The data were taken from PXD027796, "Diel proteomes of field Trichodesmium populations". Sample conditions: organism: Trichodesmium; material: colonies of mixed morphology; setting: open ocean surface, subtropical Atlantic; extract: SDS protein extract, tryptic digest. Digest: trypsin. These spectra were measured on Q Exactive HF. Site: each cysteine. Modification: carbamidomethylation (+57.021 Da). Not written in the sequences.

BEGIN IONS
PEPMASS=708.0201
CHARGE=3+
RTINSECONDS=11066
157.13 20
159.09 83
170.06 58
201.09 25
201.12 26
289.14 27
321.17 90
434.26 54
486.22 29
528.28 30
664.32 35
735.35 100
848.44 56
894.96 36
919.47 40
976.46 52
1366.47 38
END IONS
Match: WFDERLEVQALADDISSK 90%
Chemical formula: C94H144N24O32; Mass error: +0.3 ppm; Cleavages seen: 8 of 17; Measured neutral mass: 2121.038 Da; Order taken from the database: W1-F2, D3-E7, V8-Q9, S16-K18
Annotation: W immonium at 159.09, internal IS at 201.12, y3 at 321.17, y4 at 434.26, y6 at 664.32, y7 at 735.35, y8 at 848.44, y16++ at 894.96, y9 at 919.47, b7 at 976.46